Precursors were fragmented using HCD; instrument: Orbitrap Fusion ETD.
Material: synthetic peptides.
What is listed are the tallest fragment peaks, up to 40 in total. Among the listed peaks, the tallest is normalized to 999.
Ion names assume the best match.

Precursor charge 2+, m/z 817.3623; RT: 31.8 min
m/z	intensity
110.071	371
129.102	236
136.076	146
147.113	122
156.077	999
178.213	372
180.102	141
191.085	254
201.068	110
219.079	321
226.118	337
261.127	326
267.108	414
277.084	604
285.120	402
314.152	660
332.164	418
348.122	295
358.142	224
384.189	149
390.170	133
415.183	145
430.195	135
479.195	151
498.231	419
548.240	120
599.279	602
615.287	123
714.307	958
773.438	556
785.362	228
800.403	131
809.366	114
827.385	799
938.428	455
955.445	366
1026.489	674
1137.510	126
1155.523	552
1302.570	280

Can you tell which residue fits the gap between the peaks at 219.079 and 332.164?
Peak-to-peak difference 113.085; matches leucine or isoleucine (L/I), residue mass 113.084.

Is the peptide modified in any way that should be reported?
Yes. Mods: oxidation on M4.

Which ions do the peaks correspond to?
y_1 +H 156.077 | y_2 +E 285.120 | y_3 +V 384.189 | y_4 +N 498.231 | y_5 +T 599.279 | y_6 +D 714.307 | y_7 +I 827.385 | y_8 +Q 955.445 | y_9 +A 1026.489 | y_10 +E 1155.523 | y_11 +M(ox) 1302.570 | b_2 +MS 219.079 | b_3 +L 332.164 | b_4 +M(ox) 479.195 | y_2-H2O 267.108 | y_8-NH3 938.428 | y_10-H2O 1137.510 | b_2-H2O 201.068 | b_3-H2O 314.152 | b_6-CH4SO 615.287 | a_2 191.085 | precursor-CH4SO^2+ 785.362 | int LM(ox) 261.127 | int M(ox)E 277.084 | int M(ox)EA 348.122 | int LM(ox)E 390.170 | int DTNV 430.195 | immonium H 110.071

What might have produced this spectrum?
MSLM(ox)EAQIDTNVEH
Est. probability: 0.99